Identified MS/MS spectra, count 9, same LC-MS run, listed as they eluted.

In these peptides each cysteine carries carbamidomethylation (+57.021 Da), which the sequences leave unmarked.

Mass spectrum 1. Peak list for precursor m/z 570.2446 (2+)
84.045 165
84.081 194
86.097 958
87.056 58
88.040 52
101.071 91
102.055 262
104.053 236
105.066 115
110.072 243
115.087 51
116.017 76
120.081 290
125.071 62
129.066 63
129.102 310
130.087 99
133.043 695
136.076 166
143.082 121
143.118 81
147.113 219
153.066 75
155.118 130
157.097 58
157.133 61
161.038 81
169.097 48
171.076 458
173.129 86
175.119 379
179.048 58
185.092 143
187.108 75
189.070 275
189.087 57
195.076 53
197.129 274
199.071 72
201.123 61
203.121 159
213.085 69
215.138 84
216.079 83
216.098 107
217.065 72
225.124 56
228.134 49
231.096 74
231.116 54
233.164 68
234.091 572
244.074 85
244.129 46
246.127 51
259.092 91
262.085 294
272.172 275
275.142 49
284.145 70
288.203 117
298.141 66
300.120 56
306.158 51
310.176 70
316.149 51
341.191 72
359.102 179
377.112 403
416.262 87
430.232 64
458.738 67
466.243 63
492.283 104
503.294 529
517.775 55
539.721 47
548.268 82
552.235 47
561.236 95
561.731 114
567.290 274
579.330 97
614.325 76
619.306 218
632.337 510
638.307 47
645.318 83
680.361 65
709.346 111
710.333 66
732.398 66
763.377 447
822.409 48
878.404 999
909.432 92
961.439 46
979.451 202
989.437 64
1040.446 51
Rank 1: CTDMESQLR
Confidence: confident
Error: -0.0 ppm; Protein match: Uncharacterized protein (GL50803_0015499, A8B8S8)
What each peak is: 878.40 is y7 | 86.10 is L/I immonium | 133.04 is a1 | 234.09 is a2 | 503.29 is y4 | 632.34 is y5 | 763.38 is y6 | 377.11 is b3 | 175.12 is y1 | 262.09 is b2 | 102.06 is E immonium | 104.05 is M immonium | 979.45 is y8 | 359.10 is b3-H2O | 84.05 is E-H2O immonium | 288.20 is y2 | 561.73 is p-NH3 2+ | 216.10 is int SQ | 561.24 is p-H2O 2+ | 101.07 is Q immonium | 416.26 is y3 | 244.07 is b2-H2O | 614.33 is y5-H2O | 88.04 is D immonium | 961.44 is y8-H2O

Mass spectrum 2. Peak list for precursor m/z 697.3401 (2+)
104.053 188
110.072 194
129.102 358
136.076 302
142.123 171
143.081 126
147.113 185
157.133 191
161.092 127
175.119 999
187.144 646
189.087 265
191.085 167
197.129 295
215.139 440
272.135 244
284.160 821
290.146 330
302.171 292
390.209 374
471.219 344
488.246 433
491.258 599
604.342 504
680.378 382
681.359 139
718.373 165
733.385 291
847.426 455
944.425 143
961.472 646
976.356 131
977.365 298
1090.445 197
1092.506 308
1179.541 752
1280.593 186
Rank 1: ITSMNNELTSQR
Confidence: confident
Error: -0.8 ppm; Protein match: Uncharacterized protein (GL50803_0014921, A8BBR3)
What each peak is: 175.12 is y1 | 284.16 is b3-H2O | 1179.54 is y10 | 961.47 is y8 | 187.14 is a2 | 491.26 is y4 | 604.34 is y5 | 847.43 is y7 | 215.14 is b2 | 390.21 is y3 | 471.22 is int NNEL | 1092.51 is y9 | 197.13 is b2-H2O | 302.17 is b3 | 733.39 is y6 | 189.09 is int TS | 104.05 is M immonium | 1280.59 is y11 | 161.09 is int TS-CO

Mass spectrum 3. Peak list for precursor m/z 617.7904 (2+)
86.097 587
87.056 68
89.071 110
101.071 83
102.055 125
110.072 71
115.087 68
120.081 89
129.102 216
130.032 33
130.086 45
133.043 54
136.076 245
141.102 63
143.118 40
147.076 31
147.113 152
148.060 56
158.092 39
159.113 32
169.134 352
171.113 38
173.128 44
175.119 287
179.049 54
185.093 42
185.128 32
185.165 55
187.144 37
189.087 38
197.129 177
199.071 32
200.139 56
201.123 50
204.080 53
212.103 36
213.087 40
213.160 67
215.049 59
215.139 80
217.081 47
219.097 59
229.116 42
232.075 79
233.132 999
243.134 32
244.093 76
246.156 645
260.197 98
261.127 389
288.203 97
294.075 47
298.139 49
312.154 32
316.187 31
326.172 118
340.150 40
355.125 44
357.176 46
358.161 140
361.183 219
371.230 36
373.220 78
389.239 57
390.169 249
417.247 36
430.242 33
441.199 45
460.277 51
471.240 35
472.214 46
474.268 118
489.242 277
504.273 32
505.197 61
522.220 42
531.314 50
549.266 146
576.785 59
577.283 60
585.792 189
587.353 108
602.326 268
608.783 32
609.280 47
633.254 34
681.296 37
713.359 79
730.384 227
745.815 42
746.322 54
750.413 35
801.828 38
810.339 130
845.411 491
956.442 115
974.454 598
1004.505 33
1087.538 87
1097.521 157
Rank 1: M(ox)LEDQLQDAR
Confidence: confident
Error: +0.2 ppm
What each peak is: 233.13 is a2 | 246.16 is y2 | 974.45 is y8 | 86.10 is L/I immonium | 845.41 is y7 | 261.13 is b2 | 175.12 is y1 | 489.24 is y4 | 602.33 is y5 | 390.17 is b3 | 730.38 is y6 | 361.18 is y3 | 585.79 is p-CH4SO 2+ | 197.13 is b2-CH4SO | 358.16 is int LED | 102.06 is E immonium | 326.17 is b3-CH4SO | 956.44 is y8-H2O | 1087.54 is y9 | 101.07 is Q immonium | 215.14 is int LE-CO | 713.36 is y6-NH3 | 244.09 is int DQ | 505.20 is b4 | 609.28 is p-NH3 2+ | 357.18 is int DQL | 472.21 is y4-NH3 | 441.20 is b4-CH4SO | 340.15 is int LED-H2O | 158.09 is y1-NH3 | 633.25 is b5 | 243.13 is int LE | 608.78 is p-H2O 2+

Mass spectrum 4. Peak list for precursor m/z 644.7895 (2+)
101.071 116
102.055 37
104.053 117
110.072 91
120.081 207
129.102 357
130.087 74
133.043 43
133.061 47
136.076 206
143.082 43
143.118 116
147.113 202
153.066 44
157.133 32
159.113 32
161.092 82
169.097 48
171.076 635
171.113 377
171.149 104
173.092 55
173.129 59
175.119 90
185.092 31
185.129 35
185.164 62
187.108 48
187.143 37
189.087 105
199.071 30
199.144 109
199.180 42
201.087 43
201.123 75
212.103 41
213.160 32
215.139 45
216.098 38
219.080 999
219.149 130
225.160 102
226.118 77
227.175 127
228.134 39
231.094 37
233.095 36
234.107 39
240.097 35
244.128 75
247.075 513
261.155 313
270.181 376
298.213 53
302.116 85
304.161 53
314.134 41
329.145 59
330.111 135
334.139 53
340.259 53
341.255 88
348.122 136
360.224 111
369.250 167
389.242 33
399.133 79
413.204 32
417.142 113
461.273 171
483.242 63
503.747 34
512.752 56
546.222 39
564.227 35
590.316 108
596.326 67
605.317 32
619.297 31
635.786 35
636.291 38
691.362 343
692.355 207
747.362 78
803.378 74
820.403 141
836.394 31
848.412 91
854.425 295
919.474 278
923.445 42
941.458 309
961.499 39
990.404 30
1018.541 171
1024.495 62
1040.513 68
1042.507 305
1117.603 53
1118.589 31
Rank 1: DMTSYTETVNK
Confidence: confident
Error: -0.6 ppm; Protein match: Importin beta (GL50803_0015106, A8B9C0)
What each peak is: 219.08 is a2 | 171.08 is int TS-H2O | 247.08 is b2 | 129.10 is y1-H2O | 691.36 is y6 | 261.16 is y2 | 941.46 is y8 | 1042.51 is y9 | 854.43 is y7 | 136.08 is Y immonium | 147.11 is y1 | 461.27 is y4 | 348.12 is b3 | 330.11 is b3-H2O | 104.05 is M immonium | 417.14 is b4-H2O | 360.22 is y3 | 590.32 is y5 | 189.09 is int TS | 161.09 is int TS-CO | 201.12 is int TV | 244.13 is y2-NH3 | 130.09 is y1-NH3 | 1024.50 is y9-H2O | 173.13 is int TV-CO | 512.75 is y9-H2O 2+ | 923.45 is y8-H2O | 636.29 is p-H2O 2+ isotope | 102.06 is E immonium | 233.10 is int MT | 635.79 is p-H2O 2+
Apparently also in the isolation window: VAVVVQSSEIEK, charge 2, m/z 644.36; its peaks: 171.11 is b2 | 270.18 is b3 | 369.25 is b4 | 389.24 is y3 | 605.32 is y5 | 820.40 is y7 | 919.47 is y8 | 1018.54 is y9 | 1117.60 is y10

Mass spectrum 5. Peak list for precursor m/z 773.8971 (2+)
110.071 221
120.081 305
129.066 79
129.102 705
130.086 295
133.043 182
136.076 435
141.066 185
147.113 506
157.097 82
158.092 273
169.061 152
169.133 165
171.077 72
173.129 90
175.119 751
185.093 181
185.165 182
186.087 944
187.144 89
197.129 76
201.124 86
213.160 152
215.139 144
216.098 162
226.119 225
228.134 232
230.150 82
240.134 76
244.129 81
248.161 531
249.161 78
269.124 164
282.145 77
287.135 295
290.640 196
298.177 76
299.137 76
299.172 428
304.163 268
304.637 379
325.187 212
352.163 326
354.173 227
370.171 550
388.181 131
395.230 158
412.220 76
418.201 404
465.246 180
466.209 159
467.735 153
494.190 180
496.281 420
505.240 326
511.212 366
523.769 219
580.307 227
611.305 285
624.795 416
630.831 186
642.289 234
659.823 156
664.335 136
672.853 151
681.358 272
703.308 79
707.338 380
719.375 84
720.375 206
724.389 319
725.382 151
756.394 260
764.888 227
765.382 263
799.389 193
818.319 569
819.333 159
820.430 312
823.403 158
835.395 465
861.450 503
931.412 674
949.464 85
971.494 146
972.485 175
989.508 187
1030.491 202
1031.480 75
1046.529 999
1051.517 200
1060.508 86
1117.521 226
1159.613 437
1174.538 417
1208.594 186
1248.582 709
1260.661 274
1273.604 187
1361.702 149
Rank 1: ANTTLGQHLDTFTK
Confidence: confident
Error: +0.6 ppm; Protein match: Farnesyl diphosphate synthase (GL50803_006633, A8B433)
What each peak is: 1046.53 is y9 | 186.09 is b2 | 129.10 is y1-H2O | 370.17 is b4-H2O | 248.16 is y2 | 147.11 is y1 | 861.45 is y7 | 1159.61 is y10 | 299.17 is int LGQ | 496.28 is y4 | 724.39 is y6 | 120.08 is F immonium | 130.09 is y1-NH3 | 287.14 is b3 | 611.31 is y5 | 1260.66 is y11 | 158.09 is a2 | 681.36 is y12 2+ | 765.38 is p-NH3 2+ | 580.31 is y10 2+ | 764.89 is p-H2O 2+ | 110.07 is H immonium | 523.77 is y9 2+ | 1051.52 is b10 | 989.51 is y8 | 630.83 is y11 2+ | 972.49 is y8-NH3 | 269.12 is b3-H2O | 216.10 is int NT | 823.40 is b8 | 395.23 is y3 | 169.06 is b2-NH3 | 1361.70 is y12 | 971.49 is y8-H2O | 215.14 is int TL | 388.18 is b4 | 187.14 is int TL-CO | 230.15 is y2-H2O | 197.13 is int TL-H2O

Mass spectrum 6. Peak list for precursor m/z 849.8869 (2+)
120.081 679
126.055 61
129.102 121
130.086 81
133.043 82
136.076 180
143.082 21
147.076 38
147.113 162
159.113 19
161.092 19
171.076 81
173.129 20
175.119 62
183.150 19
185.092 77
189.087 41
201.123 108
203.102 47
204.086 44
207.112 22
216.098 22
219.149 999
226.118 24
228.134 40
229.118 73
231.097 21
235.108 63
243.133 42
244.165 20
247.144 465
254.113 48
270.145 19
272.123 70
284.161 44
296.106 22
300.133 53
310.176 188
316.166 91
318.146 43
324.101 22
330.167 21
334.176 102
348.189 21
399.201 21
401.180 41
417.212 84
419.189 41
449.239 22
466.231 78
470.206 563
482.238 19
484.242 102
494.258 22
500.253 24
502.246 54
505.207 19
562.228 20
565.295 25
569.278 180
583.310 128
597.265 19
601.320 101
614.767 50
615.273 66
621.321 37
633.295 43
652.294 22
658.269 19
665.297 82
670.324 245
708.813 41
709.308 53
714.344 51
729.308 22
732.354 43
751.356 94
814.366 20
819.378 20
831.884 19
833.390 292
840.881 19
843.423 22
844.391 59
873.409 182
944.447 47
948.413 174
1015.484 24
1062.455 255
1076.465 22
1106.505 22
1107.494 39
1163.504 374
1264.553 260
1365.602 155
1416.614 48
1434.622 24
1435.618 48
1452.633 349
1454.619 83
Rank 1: VFSTTTNDYTVCYK
Confidence: confident
Error: -0.8 ppm; Protein match: Kinase, NEK (GL50803_005643, A8BTK2)
What each peak is: 219.15 is a2 | 120.08 is F immonium | 470.21 is y3 | 247.14 is b2 | 1163.50 is y9 | 1452.63 is y12 | 833.39 is y6 | 1264.55 is y10 | 1062.46 is y8 | 670.32 is y5 | 310.18 is y2 | 136.08 is Y immonium | 569.28 is y4 | 948.41 is y7 | 147.11 is y1 | 1365.60 is y11 | 129.10 is y1-H2O | 201.12 is int TV | 334.18 is b3 | 751.36 is b7 | 316.17 is b3-H2O | 417.21 is b4-H2O | 133.04 is C(cam) immonium | 130.09 is y1-NH3 | 171.08 is int ST-H2O | 185.09 is int TT-H2O | 235.11 is int FS | 203.10 is int TT | 189.09 is int ST | 1434.62 is y12-H2O | 207.11 is int FS-CO | 324.10 is int CY | 296.11 is int CY-CO | 216.10 is int TN | 173.13 is int TV-CO | 161.09 is int ST-CO | 840.88 is p-H2O 2+

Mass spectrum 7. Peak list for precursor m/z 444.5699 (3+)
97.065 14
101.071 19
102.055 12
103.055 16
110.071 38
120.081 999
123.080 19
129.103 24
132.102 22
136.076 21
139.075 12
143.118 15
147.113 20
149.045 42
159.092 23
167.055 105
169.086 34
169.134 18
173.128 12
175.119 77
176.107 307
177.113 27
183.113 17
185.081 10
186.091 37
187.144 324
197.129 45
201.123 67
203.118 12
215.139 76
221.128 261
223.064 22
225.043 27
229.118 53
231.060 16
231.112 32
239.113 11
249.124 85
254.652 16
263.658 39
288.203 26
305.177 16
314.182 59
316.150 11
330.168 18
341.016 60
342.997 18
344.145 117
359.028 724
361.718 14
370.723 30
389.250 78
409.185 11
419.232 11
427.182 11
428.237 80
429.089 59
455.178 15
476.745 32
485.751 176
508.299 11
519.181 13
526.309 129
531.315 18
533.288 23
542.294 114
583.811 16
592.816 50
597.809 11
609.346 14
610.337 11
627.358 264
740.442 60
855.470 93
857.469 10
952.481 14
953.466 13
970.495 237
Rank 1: FTIDDITHTLR
Confidence: confident
Error: -0.2 ppm; Protein match: Ankyrin repeat protein 1 (GL50803_0027925, A8B440)
What each peak is: 120.08 is F immonium | 187.14 is int TI-CO | 627.36 is y5 | 221.13 is a2 | 970.50 is y8 | 485.75 is y8 2+ | 526.31 is y4 | 344.15 is int IDD | 542.29 is y9 2+ | 855.47 is y7 | 249.12 is b2 | 428.24 is y7 2+ | 389.25 is y3 | 175.12 is y1 | 215.14 is int TI | 201.12 is int ID-CO | 740.44 is y6 | 314.18 is y5 2+ | 229.12 is int ID | 592.82 is y10 2+ | 197.13 is int TI-H2O | 263.66 is y4 2+ | 110.07 is H immonium | 476.75 is y8-H2O 2+ | 231.11 is b2-H2O | 370.72 is y6 2+ | 288.20 is y2 | 533.29 is y9-H2O 2+ | 330.17 is int TID | 231.06 is int DD | 254.65 is y4-H2O 2+ | 583.81 is y10-H2O 2+ | 305.18 is y5-H2O 2+ | 609.35 is y5-H2O | 361.72 is y6-H2O 2+ | 952.48 is y8-H2O | 953.47 is y8-NH3 | 508.30 is y4-H2O | 239.11 is int TH | 419.23 is y7-H2O 2+

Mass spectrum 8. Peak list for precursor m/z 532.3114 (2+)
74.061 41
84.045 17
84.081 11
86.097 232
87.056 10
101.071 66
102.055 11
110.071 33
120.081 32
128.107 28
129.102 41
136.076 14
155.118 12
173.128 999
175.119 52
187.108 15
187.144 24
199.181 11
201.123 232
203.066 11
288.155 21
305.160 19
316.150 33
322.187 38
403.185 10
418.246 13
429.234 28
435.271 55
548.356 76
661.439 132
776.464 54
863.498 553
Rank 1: TVSDLLLFR
Confidence: confident
Error: +0.8 ppm; Protein match: Acyl-CoA synthetase (GL50803_0016667, A8B4I3)
What each peak is: 173.13 is a2 | 863.50 is y7 | 86.10 is L/I immonium | 201.12 is b2 | 661.44 is y5 | 548.36 is y4 | 435.27 is y3 | 776.46 is y6 | 175.12 is y1 | 74.06 is a1 | 322.19 is y2 | 316.15 is int SDL | 120.08 is F immonium | 429.23 is int SDLL | 288.16 is b3 | 305.16 is y2-NH3 | 187.11 is int VS | 418.25 is y3-NH3 | 203.07 is int SD | 403.19 is b4

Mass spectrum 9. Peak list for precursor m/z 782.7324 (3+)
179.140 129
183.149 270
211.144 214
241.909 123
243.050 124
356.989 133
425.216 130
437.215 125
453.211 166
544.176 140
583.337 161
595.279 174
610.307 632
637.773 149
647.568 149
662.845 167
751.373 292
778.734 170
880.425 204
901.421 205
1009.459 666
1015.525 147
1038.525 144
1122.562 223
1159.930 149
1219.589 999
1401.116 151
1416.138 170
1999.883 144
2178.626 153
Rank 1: SGALSEAGDLLIPIEEGVFSADR
Confidence: probable
Error: +0.1 ppm; Protein match: Ornithine cyclodeaminase (GL50803_002452, A8BZ84)
What each peak is: 1219.59 is y11 | 1009.46 is y9 | 610.31 is y11 2+ | 751.37 is y7 | 183.15 is int IP-CO | 1122.56 is y10 | 211.14 is int IP | 901.42 is b10 | 880.43 is y8 | 595.28 is y5

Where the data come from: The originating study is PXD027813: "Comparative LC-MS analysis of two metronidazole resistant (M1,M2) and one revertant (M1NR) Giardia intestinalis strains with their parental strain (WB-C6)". Sample: Giardia lamblia ATCC 50803. Proteomic comparison of two UV-mutagenesis-derived, in vitro selected metronidazole-resistant Giardia intestinalis lines (M1, M2) and a spontaneous sensitive revertant (M1NR) with their parental line WB-C6, to find changes underlying metronidazole resistance. Four replicates per line were grown without metronidazole; M1 was also grown with 20 µM metronidazole. Experimental condition: material: trophozoite cells; medium: TYI-S-33; strain: WB-C6; genotype: parental, metronidazole sensitive. The digesting enzyme was trypsin. Note that the data were acquired on Q Exactive Plus with HCD fragmentation.